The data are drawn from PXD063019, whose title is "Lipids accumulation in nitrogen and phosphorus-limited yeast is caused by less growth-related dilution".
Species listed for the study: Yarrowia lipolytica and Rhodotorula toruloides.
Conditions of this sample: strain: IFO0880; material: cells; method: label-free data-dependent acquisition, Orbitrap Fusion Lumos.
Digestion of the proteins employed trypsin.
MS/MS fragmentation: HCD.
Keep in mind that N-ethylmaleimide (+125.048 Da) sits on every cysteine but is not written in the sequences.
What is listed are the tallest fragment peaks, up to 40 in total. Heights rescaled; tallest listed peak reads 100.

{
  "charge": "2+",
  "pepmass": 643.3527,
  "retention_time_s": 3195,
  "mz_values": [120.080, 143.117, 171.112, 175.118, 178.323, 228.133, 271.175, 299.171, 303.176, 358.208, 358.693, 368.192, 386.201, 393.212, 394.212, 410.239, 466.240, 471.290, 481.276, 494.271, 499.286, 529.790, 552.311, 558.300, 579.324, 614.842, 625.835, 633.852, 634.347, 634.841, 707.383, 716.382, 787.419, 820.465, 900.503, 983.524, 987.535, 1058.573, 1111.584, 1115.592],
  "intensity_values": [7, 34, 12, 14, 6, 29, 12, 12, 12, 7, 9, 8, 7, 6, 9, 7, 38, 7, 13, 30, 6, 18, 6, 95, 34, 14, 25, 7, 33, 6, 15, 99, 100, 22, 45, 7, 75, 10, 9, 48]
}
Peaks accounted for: [(143.12, "a2"), (171.11, "b2"), (175.12, "y1"), (228.13, "b3"), (271.18, "a4"), (299.17, "b4"), (303.18, "y2"), (358.21, "a5"), (368.19, "b5-H2O"), (386.20, "b5"), (394.21, "y6^2+"), (466.24, "y3"), (471.29, "a6"), (481.28, "b6-H2O"), (494.27, "y8^2+"), (499.29, "b6"), (529.79, "y9^2+"), (552.31, "b7-H2O"), (558.30, "y10^2+"), (579.32, "y4"), (614.84, "y11^2+"), (634.35, "precursor-H2O^2+"), (634.84, "precursor-NH3^2+"), (707.38, "b8"), (716.38, "y5"), (787.42, "y6"), (820.47, "b9"), (900.50, "y7"), (983.52, "b10"), (987.54, "y8"), (1058.57, "y9"), (1111.58, "b11"), (1115.59, "y10")]
Sequence: GLGASLAHLYQR (confidence 0.99)
PTMs: none
Molecular formula: C57H92N18O16
Precursor mass error: -2.3 ppm
Backbone bonds with an ion: 11 of 11
Order not fixed by the main ion series: none